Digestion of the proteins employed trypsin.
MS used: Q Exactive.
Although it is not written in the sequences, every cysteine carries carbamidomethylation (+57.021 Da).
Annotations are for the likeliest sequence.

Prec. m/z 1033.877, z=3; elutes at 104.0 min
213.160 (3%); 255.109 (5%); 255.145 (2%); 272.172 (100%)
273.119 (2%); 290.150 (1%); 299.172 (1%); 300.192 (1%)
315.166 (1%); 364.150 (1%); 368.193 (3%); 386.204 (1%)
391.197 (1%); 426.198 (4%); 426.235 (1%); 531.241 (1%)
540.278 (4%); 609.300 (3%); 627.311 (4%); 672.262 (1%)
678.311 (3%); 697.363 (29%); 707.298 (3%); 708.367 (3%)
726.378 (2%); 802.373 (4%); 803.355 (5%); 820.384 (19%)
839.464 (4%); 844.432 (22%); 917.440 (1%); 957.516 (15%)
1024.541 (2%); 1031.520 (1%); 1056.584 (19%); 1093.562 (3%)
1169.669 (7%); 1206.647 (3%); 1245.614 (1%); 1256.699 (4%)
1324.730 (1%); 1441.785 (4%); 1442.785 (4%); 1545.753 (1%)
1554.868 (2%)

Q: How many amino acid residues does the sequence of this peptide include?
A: 30 residues long.

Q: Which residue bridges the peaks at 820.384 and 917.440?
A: Subtraction gives 97.056, which matches the residue mass of proline (P) (97.053).

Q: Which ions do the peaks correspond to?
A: 272.17 (y(2)) | 697.36 (y(6)) | 844.43 (y(7)) | 957.52 (y(8)) | 1056.58 (y(9)) | 1169.67 (y(10)) | 1256.70 (y(11)) | 1441.79 (y(13)) | 1554.87 (y(14)) | 290.15 (b(3)) | 391.20 (b(4)) | 707.30 (b(7)) | 820.38 (b(8)) | 917.44 (b(9)) | 1245.61 (b(13)) | 1545.75 (b(16)) | 255.15 (y(2)-NH3) | 802.37 (b(8)-H2O) | 803.36 (b(8)-NH3) | 213.16 (internal VI) | 255.11 (internal ANS-H2O) | 273.12 (internal ANS) | 299.17 (internal IGQ) | 300.19 (internal SVI) | 315.17 (internal SNL) | 364.15 (internal FTD) | 386.20 (internal IGQS) | 426.20 (internal PVND) | 426.24 (internal PLSGA) | 540.28 (internal PLSGAN) | 1442.79 (y(13) isotope)

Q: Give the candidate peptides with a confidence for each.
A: {"AAFTDSNLPLSGANSVIGQSIVLFPVNDPR": "confident"}